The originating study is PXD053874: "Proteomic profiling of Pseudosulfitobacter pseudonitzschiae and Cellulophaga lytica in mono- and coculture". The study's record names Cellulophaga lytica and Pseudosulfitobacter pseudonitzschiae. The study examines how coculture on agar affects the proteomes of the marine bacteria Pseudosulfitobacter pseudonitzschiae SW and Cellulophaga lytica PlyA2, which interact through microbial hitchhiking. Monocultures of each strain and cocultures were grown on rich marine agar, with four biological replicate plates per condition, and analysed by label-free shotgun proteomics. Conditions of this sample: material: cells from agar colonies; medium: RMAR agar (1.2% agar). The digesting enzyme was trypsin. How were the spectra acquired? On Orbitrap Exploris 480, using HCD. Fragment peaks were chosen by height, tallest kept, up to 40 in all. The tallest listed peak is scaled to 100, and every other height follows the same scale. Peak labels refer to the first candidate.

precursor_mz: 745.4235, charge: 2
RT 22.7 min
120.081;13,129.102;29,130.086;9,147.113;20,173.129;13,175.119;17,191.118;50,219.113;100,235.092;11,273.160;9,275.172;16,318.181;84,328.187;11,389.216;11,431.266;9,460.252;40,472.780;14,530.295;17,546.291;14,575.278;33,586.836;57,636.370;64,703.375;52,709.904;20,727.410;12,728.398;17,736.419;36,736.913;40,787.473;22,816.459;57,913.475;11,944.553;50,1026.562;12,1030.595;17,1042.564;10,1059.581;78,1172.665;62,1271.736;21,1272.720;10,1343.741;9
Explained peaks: y1 147.113, y3 275.172, y4 389.216, y5 460.252, y6 575.278, y7 703.375, y8 816.459, y9 944.553, y9 2+ 472.780, y10 1059.581, y10 2+ 530.295, y11 1172.665, y11 2+ 586.836, y12 1271.736, y12 2+ 636.370, y13 2+ 709.904, b2 219.113, b3 318.181, b4 431.266, b5 546.291, b7 787.473, b9 1030.595, b13 1343.741, y1-H2O 129.102, y1-NH3 130.086, y10-NH3 1042.564, a2 191.118, parent-H2O 2+ 736.419, parent-NH3 2+ 736.913, internal-VLD 328.187, imm F 120.081
Rank 1: AFVLDKLKDANGAK
Reliability: very strong
Formula: C67H112N18O20
Calculated mass: 1488.8300 Da
Precursor mass error: +1.6 ppm
Explained intensity: 91%
Cleavages seen: 12 of 13
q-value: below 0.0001
Protein's organism: Cellulophaga lytica